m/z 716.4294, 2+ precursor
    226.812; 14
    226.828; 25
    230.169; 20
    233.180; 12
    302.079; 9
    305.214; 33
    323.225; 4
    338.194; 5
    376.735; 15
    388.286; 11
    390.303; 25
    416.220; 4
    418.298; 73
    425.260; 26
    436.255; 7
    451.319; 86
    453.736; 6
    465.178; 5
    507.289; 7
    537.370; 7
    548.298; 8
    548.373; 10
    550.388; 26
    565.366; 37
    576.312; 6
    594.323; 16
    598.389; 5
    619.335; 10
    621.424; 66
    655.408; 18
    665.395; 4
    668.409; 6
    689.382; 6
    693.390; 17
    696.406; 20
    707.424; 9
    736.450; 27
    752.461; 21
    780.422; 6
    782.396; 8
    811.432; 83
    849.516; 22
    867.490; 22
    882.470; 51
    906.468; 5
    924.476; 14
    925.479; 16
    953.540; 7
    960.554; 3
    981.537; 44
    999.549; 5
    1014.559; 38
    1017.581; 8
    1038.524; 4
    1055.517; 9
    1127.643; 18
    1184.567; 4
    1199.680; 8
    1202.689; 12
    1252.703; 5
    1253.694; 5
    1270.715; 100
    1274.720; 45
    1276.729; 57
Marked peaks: 451.319 y1 | 550.388 y2 | 621.424 y3 | 736.450 y4 | 867.490 y5 | 1014.559 y6 | 418.298 b1 | 565.366 b2 | 696.406 b3 | 811.432 b4 | 882.470 b5 | 981.537 b6 | 390.303 a1 | 537.370 a2 | 668.409 a3 | 953.540 a6 | 707.424 p-18(2+) | 465.178 int. FMDA | 305.214 tag ion
Peptide: (tmtpro)-LFMDAVK(tmtpro)
Est. probability: 0.99
Elemental formula: C54[13C]14H112N10[15N]4O16S
Monoisotopic mass: 1430.8453 Da
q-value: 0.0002
Probably mixed in: (tmtpro)-MASVSSGMQLPPGFK(tmtpro)/3 at m/z 715.73, with 507.289 b2 | 594.323 b3 | 598.389 y2 | 655.408 y3 | 693.390 b4 | 752.461 y4 | 780.422 b5 | 849.516 y5 | 924.476 b7 | 1055.517 b8

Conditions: Digestion protease: trypsin. The mass spectrometer was Orbitrap Fusion Lumos.